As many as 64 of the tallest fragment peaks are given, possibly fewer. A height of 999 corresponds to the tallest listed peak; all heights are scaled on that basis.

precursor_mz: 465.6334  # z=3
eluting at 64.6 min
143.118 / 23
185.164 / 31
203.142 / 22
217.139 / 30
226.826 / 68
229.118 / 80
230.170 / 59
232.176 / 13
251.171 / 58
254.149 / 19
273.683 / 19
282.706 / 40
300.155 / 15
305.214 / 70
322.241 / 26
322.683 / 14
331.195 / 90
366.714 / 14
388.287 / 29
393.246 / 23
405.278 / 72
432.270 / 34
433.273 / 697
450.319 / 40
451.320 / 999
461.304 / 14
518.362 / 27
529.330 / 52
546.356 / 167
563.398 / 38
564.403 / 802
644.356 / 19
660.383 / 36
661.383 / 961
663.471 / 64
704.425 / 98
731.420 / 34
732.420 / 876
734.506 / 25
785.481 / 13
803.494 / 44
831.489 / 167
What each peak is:
451.32  y1 +K(tmtpro)
564.40  y2 +L
282.71  y2++
663.47  y3 +V
734.51  y4 +A
433.27  b1 +(tmtpro)-Q
546.36  b2 +I
661.38  b3 +D
732.42  b4 +A
831.49  b5 +V
529.33  b2-NH3
644.36  b3-NH3
405.28  a1
518.36  a2
704.43  a4
803.49  a5
229.12  ID internal
300.16  IDA internal
305.21  cleaved tag
Ranking:
1. (tmtpro)-QIDAVLK(tmtpro) (99%)
PTMs: a TMTpro tag on the N-terminus and a TMTpro tag on K7; Elemental formula: C51[13C]14H113N11[15N]4O17; Calculated monoisotopic mass: 1393.8790 Da; Error: -0.4 ppm; Explained intensity: 88%; Cleavages seen: 6 of 6; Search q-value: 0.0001

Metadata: The enzyme used for digestion was trypsin. Recorded on Orbitrap Fusion Lumos.